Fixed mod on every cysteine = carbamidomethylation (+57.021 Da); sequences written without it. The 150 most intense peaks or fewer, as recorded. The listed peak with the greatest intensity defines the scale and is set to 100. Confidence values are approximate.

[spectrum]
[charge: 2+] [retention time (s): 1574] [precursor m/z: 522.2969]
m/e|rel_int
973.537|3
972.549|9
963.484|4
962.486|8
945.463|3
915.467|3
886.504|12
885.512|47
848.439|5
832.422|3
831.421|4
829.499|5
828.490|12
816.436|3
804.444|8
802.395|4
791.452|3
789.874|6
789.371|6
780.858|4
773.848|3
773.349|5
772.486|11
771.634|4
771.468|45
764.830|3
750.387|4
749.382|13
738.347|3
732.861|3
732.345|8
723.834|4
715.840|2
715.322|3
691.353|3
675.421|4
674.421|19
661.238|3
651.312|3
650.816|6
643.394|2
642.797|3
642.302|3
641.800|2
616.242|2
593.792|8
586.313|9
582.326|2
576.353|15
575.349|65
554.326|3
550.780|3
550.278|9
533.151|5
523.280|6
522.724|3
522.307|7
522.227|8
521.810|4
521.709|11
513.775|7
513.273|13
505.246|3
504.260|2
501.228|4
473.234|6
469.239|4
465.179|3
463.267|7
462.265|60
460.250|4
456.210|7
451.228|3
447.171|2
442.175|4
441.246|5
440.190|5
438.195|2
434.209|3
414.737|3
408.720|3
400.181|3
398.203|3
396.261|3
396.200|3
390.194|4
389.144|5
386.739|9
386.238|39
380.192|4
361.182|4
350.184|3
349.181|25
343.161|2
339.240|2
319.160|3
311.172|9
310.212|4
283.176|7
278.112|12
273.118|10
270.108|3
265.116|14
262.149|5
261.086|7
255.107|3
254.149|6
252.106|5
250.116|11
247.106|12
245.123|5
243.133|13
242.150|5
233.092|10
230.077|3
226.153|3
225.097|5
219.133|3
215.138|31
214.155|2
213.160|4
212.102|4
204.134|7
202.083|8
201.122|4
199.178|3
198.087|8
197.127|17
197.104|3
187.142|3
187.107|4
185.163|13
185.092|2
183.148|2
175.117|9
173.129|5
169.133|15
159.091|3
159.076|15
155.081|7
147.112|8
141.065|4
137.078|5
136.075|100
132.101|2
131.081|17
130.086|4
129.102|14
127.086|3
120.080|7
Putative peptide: ASGGPVILSSR (prob. 99%)
Modified residues: none
Monoisotopic mass: 1042.5771 Da
Mass error: +2.0 ppm
Share of listed intensity explained: 40%
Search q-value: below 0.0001
From protein: PHD-type domain-containing protein (CELE_F53H1.4, O45075)
Protein positions: 224-234
Measured neutral mass: 1042.579 Da
Residues the ladder does not order: none
Fragment annotation:
ion	m/z
y1	175.117
y2	262.149
y3	349.181
y4	462.265
y5	575.349
y6	674.421
y7	771.468
y7²⁺	386.238
y8	828.490
y9	885.512
y10	972.549
b2	159.076
b4	273.118
b6	469.239
b7	582.326
y2-NH3	245.123
b2-H2O	141.065
b3-H2O	198.087
b4-H2O	255.107
b6-H2O	451.228
a2	131.081
a6	441.246
a7	554.326
int. SGG	202.083
int. GGP	212.102
int. GPV	254.149
int. PVI	310.212
int. GGPV	311.172
y3 iso1	350.184
y7²⁺ iso1	386.739
y4 iso1	463.267
y5 iso1	576.353
y6 iso1	675.421
y8 iso1	829.499

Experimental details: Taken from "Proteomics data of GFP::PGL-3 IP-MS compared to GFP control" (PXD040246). The origin of the sample is Caenorhabditis elegans. Sample details: material: embryos; treatment: heat stress (26 °C); extract: GFP-Trap immunoprecipitation. Digestion was done with trypsin. The mass spectrometer used was Orbitrap Exploris 480, with HCD as the fragmentation method.